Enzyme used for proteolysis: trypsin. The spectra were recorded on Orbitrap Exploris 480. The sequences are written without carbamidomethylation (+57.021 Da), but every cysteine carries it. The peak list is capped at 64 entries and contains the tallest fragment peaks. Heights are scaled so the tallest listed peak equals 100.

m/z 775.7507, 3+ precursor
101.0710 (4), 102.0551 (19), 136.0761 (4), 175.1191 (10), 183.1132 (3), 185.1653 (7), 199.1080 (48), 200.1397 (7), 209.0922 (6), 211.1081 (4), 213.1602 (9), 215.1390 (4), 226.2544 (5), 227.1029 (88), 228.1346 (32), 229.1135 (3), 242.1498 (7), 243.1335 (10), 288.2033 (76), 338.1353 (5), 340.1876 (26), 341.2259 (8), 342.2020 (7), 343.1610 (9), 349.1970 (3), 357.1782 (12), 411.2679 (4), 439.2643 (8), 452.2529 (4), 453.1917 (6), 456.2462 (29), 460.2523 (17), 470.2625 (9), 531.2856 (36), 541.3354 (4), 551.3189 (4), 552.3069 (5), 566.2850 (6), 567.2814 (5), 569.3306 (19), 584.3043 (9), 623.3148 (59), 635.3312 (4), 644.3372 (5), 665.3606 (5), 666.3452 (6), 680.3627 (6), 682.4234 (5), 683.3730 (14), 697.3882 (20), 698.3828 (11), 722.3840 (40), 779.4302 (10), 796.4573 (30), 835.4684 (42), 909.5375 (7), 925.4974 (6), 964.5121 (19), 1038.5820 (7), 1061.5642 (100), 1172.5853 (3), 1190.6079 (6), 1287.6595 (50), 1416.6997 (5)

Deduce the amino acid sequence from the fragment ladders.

With m/z 775.7507 and charge 3+, the precursor has a neutral mass of 2324.230 Da.

y series, reading in from the C-terminus, initial value water plus a proton (19.018):
y1 175.1191: +156.1013 = R
y2 288.2033: +113.0842 = L/I
y4 460.2523: +172.0490 = a gap (could be D + G, in either order)
y5 623.3148: +163.0625 = Y
y6 722.3840: +99.0692 = V
y7 835.4684: +113.0844 = L/I
y8 964.5121: +129.0437 = E
y9 1061.5642: +97.0521 = P
y10 1190.6079: +129.0437 = E
y11 1287.6595: +97.0516 = P
y12 1416.6997: +129.0402 = E
Subtract the last y ion from the whole peptide (MH+): 908.54 = a gap, not read here

From the N-terminus, the b series, with one proton (1.007) as its origin:
b2 228.1346: +227.1273 = a gap (could be A + R, or L/I + N, or Q + V, in either order)
b4 456.2462: +228.1116 = a gap (could be D + L/I, or E + V, or M + P, in either order)
b5 569.3306: +113.0844 = L/I
b6 697.3882: +128.0576 = Q
b7 796.4573: +99.0691 = V
b8 909.5375: +113.0802 = L/I
b9 1038.5820: +129.0445 = E

Result: <227.1273><228.1116>LQVLEPEPELVY<172.0490>LR, incomplete where a mass is shown. L is written for L/I.

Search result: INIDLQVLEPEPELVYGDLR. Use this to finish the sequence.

- IN: calculated 227.127, observed 227.1273
- ID: calculated 228.111, observed 228.1116
- GD: calculated 172.048, observed 172.0490
Peptide mass: 2324.226 Da (calculated).

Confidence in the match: confident, 99%
Peak identities:
175.1191 y1
288.2033 y2
460.2523 y4
623.3148 y5
722.3840 y6
835.4684 y7
964.5121 y8
1061.5642 y9
531.2856 y9(2+)
1190.6079 y10
1287.6595 y11
644.3372 y11(2+)
1416.6997 y12
228.1346 b2
456.2462 b4
569.3306 b5
697.3882 b6
796.4573 b7
909.5375 b8
1038.5820 b9
1172.5853 y10-H2O
635.3312 y11-H2O(2+)
211.1081 b2-NH3
551.3189 b5-H2O
552.3069 b5-NH3
680.3627 b6-NH3
779.4302 b7-NH3
200.1397 a2
541.3354 a5
185.1653 int VL-CO
199.1080 int EP-CO
209.0922 int EP-H2O
213.1602 int VL
215.1390 int LE-CO
227.1029 int EP
242.1498 int LQ
243.1335 int LE
340.1876 int LEP
342.2020 int IDL
343.1610 int NID
357.1782 int DLQ
470.2625 int IDLQ
566.2850 int PEPEL
101.0710 imm(Q)
102.0551 imm(E)
136.0761 imm(Y)